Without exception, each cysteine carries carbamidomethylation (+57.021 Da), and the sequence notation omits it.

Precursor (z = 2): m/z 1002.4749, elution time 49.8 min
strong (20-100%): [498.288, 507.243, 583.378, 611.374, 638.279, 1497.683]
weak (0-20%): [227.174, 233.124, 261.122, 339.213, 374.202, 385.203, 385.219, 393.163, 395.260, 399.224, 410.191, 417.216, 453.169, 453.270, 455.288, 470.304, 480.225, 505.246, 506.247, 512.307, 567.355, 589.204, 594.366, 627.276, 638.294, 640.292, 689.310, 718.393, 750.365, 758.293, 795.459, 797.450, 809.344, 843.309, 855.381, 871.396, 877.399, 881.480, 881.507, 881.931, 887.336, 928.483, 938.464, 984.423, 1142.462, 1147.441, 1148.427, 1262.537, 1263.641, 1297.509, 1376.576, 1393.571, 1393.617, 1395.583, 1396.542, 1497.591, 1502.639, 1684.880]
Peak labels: y3 +YLD (410.191), y4 +P (507.243), y5 +M (638.279), y7 +GN (809.344), y13 (1393.571), b2 +LL (227.174), b4 +ID (455.288), b5 +G (512.307), b6 +V (611.374), b8 +PS (795.459), b15 (1497.683), a6 (583.378), int(PY) (261.122), int(LIDG) (399.224), int(MPYL) (505.246)
Sequence: LLIDGVPSNGNDGNMPYLD [firm, 99%]
Modified residues: none | Calculated mass: 2002.9306 Da | Precursor error: +2.3 ppm | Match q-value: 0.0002 | Source protein: TonB-dependent receptor (CCNA_01859, A0A0H3C8C8) | Residues: 116-134 | Neutral mass: 2002.935 Da | Specificity: one end was not made by the enzyme

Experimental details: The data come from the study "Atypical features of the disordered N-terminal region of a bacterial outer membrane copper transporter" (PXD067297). The analysed material came from Caulobacter vibrioides NA1000. Sample details: strain: NA1000; medium: PYE. The peptides result from digestion with trypsin. Instrument = timsTOF Pro.